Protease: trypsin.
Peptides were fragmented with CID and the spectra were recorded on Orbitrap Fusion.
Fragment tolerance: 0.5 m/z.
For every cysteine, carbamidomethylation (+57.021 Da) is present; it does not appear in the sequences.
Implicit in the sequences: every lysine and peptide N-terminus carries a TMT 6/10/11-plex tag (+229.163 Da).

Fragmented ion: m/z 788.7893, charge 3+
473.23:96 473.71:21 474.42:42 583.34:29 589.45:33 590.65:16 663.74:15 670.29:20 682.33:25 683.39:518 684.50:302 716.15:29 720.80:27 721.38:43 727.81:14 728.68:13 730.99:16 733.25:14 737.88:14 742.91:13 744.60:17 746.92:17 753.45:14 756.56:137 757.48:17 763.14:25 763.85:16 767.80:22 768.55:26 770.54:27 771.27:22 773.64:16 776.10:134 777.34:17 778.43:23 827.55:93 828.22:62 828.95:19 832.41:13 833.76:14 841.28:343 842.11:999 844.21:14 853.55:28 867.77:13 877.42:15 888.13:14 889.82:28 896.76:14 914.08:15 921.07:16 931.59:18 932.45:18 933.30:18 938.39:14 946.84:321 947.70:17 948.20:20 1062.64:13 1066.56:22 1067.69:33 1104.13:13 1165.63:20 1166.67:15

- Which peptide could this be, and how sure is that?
    LGHTDTLVVCDAGLPIPK [0.99]

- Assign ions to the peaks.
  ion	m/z
y4	683.39
b14²⁺	841.28
b16²⁺	946.84
y4 iso1	684.50
b12²⁺	756.56
b13-H2O²⁺	776.10
y2	473.23
b9²⁺	583.34
y6	853.55
b11²⁺	720.80
y5-H2O	778.43
b8	1066.56

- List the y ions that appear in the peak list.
  y2, y4 and y6.